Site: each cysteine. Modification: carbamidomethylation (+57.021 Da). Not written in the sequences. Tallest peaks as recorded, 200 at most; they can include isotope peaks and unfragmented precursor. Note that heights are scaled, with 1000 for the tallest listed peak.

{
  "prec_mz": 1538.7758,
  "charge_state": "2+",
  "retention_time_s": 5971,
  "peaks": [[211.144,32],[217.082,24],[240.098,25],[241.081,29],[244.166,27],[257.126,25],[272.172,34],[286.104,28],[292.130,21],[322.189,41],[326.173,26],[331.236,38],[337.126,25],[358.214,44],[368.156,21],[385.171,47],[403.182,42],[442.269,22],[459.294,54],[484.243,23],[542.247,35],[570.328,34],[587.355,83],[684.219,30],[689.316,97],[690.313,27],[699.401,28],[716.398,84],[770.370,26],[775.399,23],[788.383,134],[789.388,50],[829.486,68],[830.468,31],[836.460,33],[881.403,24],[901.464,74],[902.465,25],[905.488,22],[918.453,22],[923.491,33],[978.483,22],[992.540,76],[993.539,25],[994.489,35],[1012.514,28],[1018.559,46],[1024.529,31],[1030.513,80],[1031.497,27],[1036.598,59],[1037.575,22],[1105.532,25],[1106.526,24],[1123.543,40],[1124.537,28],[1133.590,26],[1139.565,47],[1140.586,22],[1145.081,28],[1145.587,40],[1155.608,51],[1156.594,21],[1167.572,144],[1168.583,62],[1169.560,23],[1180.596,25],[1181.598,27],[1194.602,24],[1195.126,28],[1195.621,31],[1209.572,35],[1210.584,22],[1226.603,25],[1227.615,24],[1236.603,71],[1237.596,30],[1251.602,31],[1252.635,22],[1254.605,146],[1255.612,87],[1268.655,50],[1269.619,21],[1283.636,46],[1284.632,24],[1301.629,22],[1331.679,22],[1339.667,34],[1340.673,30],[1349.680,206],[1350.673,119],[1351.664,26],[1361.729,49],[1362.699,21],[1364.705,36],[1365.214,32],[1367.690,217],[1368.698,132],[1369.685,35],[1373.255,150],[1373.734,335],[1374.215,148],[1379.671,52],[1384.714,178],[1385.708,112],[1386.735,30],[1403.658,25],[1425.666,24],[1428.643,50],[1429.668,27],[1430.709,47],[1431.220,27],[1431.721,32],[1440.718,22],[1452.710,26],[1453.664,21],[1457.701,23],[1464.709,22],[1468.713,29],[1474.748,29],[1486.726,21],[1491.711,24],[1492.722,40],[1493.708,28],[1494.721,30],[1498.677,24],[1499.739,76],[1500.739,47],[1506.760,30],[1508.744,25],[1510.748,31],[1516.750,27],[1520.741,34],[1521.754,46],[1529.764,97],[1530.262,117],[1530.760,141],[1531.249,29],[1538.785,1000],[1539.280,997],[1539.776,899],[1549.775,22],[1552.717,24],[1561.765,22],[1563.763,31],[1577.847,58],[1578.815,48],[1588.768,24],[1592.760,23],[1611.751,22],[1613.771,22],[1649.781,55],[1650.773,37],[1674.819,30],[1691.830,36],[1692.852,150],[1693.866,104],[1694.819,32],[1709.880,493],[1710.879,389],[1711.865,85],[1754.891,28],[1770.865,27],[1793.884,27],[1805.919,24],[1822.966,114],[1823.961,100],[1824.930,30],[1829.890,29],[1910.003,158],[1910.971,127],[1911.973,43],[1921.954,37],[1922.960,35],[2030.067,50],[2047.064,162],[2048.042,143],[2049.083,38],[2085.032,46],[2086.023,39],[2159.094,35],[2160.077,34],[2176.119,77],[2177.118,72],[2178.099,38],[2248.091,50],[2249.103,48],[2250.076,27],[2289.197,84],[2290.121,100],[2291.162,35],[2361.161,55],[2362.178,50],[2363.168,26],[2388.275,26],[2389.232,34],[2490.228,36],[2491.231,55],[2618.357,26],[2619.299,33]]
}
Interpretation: SEDPLFVLEHSLPIDTQYYLEQQLAK (confidence 0.99)
Modified residues: none | Formula: C141H214N32O45 | Theoretical neutral mass: 3075.5441 Da | Error: -2.3 ppm | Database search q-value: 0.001 | Observed mass: 3075.537 Da | Order not fixed by the main ion series: S1-E2, P4-L5, P13-I14, L24-K26
Ion assignments:
211.144  internal PL
217.082  b(2)
257.126  internal QQ
292.130  internal QY
326.173  internal DPL
331.236  y(3)
358.214  internal PLF
442.269  y(4)-17
459.294  y(4)
542.247  b(5)
570.328  y(5)-17
587.355  y(5)
689.316  b(6)
690.313  b(6)+i
716.398  y(6)
770.370  b(7)-18
788.383  b(7)
789.388  b(7)+i
829.486  y(7)
901.464  b(8)
902.465  b(8)+i
992.540  y(8)
993.539  y(8)+i
1012.514  b(9)-18
1030.513  b(9)
1145.081  y(19)^2
1145.587  y(19)^2+i
1155.608  y(9)
1167.572  b(10)
1168.583  b(10)+i
1226.603  a(11)
1227.615  a(11)+i
1236.603  b(11)-18
1237.596  b(11)-18+i
1254.605  b(11)
1255.612  b(11)+i
1349.680  b(12)-18
1350.673  b(12)-18+i
1364.705  y(23)-17^2
1365.214  y(23)-17^2+i
1367.690  b(12)
1368.698  b(12)+i
1373.255  y(23)^2
1384.714  y(11)
1385.708  y(11)+i
1499.739  y(12)
1500.739  y(12)+i
1529.764  p-18^2
1530.262  p-18^2+i
1530.760  p-18^2+2i
1531.249  p-18^2+3i
1538.785  p^2
1539.280  p^2+i
1539.776  p^2+2i
1577.847  b(14)
1674.819  b(15)-18
1692.852  b(15)
1693.866  b(15)+i
1709.880  y(14)
1710.879  y(14)+i
1793.884  b(16)
1805.919  y(15)-17
1822.966  y(15)
1823.961  y(15)+i
1910.003  y(16)
1921.954  b(17)
1922.960  b(17)+i
2047.064  y(17)
2085.032  b(18)
2086.023  b(18)+i
2159.094  y(18)-17
2176.119  y(18)
2177.118  y(18)+i
2248.091  b(19)
2249.103  b(19)+i
2289.197  y(19)
2361.161  b(20)
2362.178  b(20)+i
2363.168  b(20)+2i
2388.275  y(20)
2490.228  b(21)
2491.231  b(21)+i

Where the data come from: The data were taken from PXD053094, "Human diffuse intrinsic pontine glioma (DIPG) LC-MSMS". The biological material was derived from Homo sapiens. Conditions of this sample: material: anti-Flag immunoprecipitate from whole-cell lysate; extract: Flag affinity pull-down, SDS-PAGE gel bands. Proteins were digested with trypsin. Instrument: Q Exactive HF (fragmentation by HCD).